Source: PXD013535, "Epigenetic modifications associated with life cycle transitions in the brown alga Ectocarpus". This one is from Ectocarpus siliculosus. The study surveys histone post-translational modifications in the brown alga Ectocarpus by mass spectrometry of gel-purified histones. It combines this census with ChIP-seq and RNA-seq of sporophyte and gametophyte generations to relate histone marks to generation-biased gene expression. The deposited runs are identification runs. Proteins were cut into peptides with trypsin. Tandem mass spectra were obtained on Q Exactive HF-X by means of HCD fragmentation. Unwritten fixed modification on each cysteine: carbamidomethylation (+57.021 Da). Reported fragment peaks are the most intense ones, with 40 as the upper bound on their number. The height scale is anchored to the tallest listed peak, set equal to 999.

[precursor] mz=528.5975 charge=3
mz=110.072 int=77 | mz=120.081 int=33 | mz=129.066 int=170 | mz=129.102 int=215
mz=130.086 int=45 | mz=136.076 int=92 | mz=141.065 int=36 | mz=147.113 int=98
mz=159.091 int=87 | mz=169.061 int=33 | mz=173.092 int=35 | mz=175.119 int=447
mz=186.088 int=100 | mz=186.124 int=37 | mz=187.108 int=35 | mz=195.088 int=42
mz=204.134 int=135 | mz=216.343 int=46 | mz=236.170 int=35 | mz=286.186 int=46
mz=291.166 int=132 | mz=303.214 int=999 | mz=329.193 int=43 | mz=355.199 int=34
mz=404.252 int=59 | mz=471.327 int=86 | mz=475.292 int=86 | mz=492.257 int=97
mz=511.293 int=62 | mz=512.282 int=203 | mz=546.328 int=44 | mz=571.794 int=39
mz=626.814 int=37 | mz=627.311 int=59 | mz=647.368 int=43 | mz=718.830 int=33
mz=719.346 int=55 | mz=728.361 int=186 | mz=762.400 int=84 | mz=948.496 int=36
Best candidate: GAGQQGHSVDTAALSGK
Conf.: very high
Next best: n/a
Formula: C64H106N22O25 | Calculated mass: 1582.7699 Da | Matched intensity: 42% | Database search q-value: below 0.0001 | From protein: BRO1 domain-containing protein (Esi_0017_0013, D7FMH5) | Location: 530-546 | Neutral mass: 1582.771 Da | Order not fixed by the main ion series: G1-A2, G6-H7, S8-V9
Matched peaks:
y1-H2O+	129.102
y15++	728.361
b2+	129.066
y2+	204.134
y3+	291.166
b3+	186.088
y1+	147.113
y5+	475.292
y8+	762.400
imm H	110.072
y4+	404.252
y13-NH3++	627.311
b16++	719.346
y1-NH3+	130.086
y6+	546.328
y7+	647.368
y12++	571.794
y13-H2O++	626.814
y2-H2O+	186.124
y10+	948.496
y2-NH3+	187.108